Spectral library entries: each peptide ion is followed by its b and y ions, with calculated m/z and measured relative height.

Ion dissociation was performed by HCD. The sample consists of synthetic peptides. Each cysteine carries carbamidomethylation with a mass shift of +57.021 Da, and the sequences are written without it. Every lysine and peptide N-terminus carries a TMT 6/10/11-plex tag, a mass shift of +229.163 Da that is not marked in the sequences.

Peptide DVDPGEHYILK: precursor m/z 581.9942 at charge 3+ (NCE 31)
345.20 <2> [b1] | 376.28 <14> [y1] | 444.27 <2> [b2] |
451.79 <11> [y5++] | 489.36 <28> [y2] | 490.24 <28> [b7++] |
516.31 <2> [y6++] | 544.82 <2> [y7++] | 559.29 <93> [b3] |
571.77 <16> [b8++] | 593.35 <100> [y8++] | 602.44 <29> [y3] |
628.31 <6> [b9++] | 684.85 <2> [b10++] | 713.37 <3> [b5] |
765.51 <24> [y4] | 842.41 <22> [b6] | 902.57 <2> [y5] |
979.47 <2> [b7]

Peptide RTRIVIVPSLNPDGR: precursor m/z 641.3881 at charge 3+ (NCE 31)
175.12 <14> [y1] | 232.14 <100> [y2] | 322.21 <6> [b3++] |
378.76 <2> [b4++] | 386.27 <2> [b1] | 428.22 <8> [y8++] |
428.29 <6> [b5++] | 444.22 <6> [y4] | 484.83 <11> [b6++] |
534.37 <16> [b7++] | 558.26 <4> [y5] | 582.89 <1> [b8++] |
626.41 <7> [b9++] | 671.35 <3> [y6] | 682.95 <6> [b10++] |
739.97 <19> [b11++] | 758.38 <4> [y7] | 768.95 <3> [y14++] |
788.50 <1> [b12++] | 846.01 <61> [b13++] | 855.43 <28> [y8] |
874.52 <5> [b14++] | 954.50 <4> [y9] | 1166.65 <1> [y11] |
1279.74 <1> [y12]

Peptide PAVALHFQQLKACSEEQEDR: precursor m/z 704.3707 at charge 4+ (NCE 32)
175.12 <35> [y1] | 290.15 <24> [y2] | 398.26 <3> [b2] |
409.76 <93> [b6++] | 419.19 <2> [y3] | 483.29 <23> [b7++] |
497.33 <10> [b3] | 547.25 <6> [y4] | 547.32 <24> [b8++] |
564.68 <16> [b11+++] | 568.37 <44> [b4] | 574.62 <2> [y12+++] |
588.36 <5> [b12+++] | 611.35 <21> [b9++] | 641.71 <8> [b13+++] |
666.32 <3> [y14+++] | 667.89 <8> [b10++] | 670.72 <3> [b14+++] |
676.29 <7> [y5] | 681.45 <100> [b5] | 712.01 <30> [y15+++] |
713.73 <9> [b15+++] | 740.85 <31> [y10++] | 749.71 <3> [y16+++] |
756.75 <10> [b16+++] | 797.39 <29> [y11++] | 799.43 <6> [b17+++] |
805.33 <3> [y6] | 806.41 <2> [y18+++] | 818.51 <13> [b6] |
842.45 <11> [b18+++] | 846.52 <4> [b11++] | 861.42 <33> [y12++] |
880.79 <15> [b19+++] | 892.36 <6> [y7] | 925.45 <50> [y13++] |
998.98 <62> [y14++] | 1067.51 <8> [y15++] | 1123.43 <7> [y9]

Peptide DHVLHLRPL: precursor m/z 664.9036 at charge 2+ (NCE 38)
132.10 <7> [y1] | 229.15 <41> [y2] | 345.20 <100> [b1] |
385.26 <18> [y3] | 416.24 <59> [b5++] | 472.78 <15> [b6++] |
482.26 <55> [b2] | 492.81 <6> [y8++] | 498.34 <16> [y4] |
550.83 <79> [b7++] | 581.32 <68> [b3] | 635.40 <45> [y5] |
694.41 <80> [b4] | 748.48 <45> [y6] | 831.47 <23> [b5] |
847.55 <23> [y7] | 944.55 <11> [b6] | 984.61 <70> [y8] |
1100.65 <8> [b7]

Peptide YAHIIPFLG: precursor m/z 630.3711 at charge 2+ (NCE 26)
189.12 <2> [y2] | 336.19 <3> [y3] | 357.71 <11> [b4++] |
414.25 <14> [b5++] | 433.24 <52> [y4] | 462.78 <5> [b6++] |
464.27 <2> [b2] | 536.31 <16> [b7++] | 546.33 <4> [y5] |
592.86 <7> [b8++] | 601.33 <15> [b3] | 714.41 <30> [b4] |
827.50 <100> [b5]

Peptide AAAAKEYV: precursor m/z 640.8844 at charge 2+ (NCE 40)
118.09 <2> [y1] | 301.21 <99> [b1] | 372.24 <89> [b2] |
436.29 <32> [b5++] | 443.28 <100> [b3] | 500.81 <88> [b6++] |
514.32 <70> [b4] | 582.34 <24> [b7++] | 767.45 <25> [y4] |
838.49 <27> [y5] | 871.58 <2> [b5] | 909.52 <24> [y6] |
980.56 <33> [y7]

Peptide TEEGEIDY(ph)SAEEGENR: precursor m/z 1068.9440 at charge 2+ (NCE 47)
175.12 <100> [y1] | 289.16 <98> [y2] | 331.22 <72> [b1] |
418.20 <7> [y3] | 460.26 <74> [b2] | 475.23 <74> [y4] |
589.30 <44> [b3] | 604.27 <32> [y5] | 646.32 <36> [b4] |
733.31 <6> [y6] | 775.37 <80> [b5] | 804.35 <10> [y7] |
888.45 <15> [b6] | 891.38 <7> [y8] | 1003.48 <45> [b7] |
1134.41 <6> [y9]

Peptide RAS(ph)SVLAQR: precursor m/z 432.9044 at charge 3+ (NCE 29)
175.12 <44> [y1] | 187.61 <2> [y3++] | 193.64 <15> [b1++] |
229.16 <11> [b2++] | 244.15 <9> [y4++] | 293.69 <4> [y5++] |
303.18 <12> [y2] | 312.66 <30> [b3++] | 356.17 <2> [b4++] |
374.21 <62> [y3] | 405.71 <38> [b5++] | 462.25 <32> [b6++] |
487.30 <100> [y4] | 497.77 <25> [b7++] | 561.80 <10> [b8++] |
586.37 <19> [y5] | 673.40 <39> [y6]